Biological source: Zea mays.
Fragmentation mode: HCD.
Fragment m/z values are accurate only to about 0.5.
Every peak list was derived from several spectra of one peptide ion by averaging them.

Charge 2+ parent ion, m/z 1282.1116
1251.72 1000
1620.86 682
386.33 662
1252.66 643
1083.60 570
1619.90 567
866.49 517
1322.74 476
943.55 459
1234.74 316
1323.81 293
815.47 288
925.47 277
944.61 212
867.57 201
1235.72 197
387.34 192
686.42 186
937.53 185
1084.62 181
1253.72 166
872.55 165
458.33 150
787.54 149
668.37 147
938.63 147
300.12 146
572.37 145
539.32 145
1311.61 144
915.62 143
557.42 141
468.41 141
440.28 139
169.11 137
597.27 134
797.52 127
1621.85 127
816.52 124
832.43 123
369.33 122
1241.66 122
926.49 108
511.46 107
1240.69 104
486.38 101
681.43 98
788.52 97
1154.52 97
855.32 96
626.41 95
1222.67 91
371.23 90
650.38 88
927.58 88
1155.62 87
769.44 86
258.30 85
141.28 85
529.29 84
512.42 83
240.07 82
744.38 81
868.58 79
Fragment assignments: 386.33 y4 | 572.37 y6 | 787.54 y8 | 1084.62 y11 | 1323.81 y14 | 1620.86 y17 | 169.11 b2 | 371.23 b4 | 458.33 b5 | 557.42 b6 | 686.42 b7 | 815.47 b8 | 943.55 b9 | 1240.69 b12 | 1311.61 b13 | 369.33 y4-17 | 769.44 y8-18 | 1234.74 y13-18 | 440.28 b5-18 | 539.32 b6-18 | 668.37 b7-18 | 797.52 b8-18 | 925.47 b9-18 | 1222.67 b12-18 | 141.28 a2 | 529.29 a6 | 1619.90 a17 | 387.34 y4 M+1 | 788.52 y8 M+1 | 816.52 b8 M+1 | 944.61 b9 M+1 | 1621.85 y17 M+1
Sequence: APDSSVEEQPSLAPAPAQ[+0.9840]SQADPAAK, probability 0.55; APDSSVEEQ[+0.9840]PSLAPAPAQSQADPAAK, probability 0.35; APDSSVEEQPSLAPAPAQSQ[+0.9840]ADPAAK, probability 0.05
The peaks do not settle the modification site.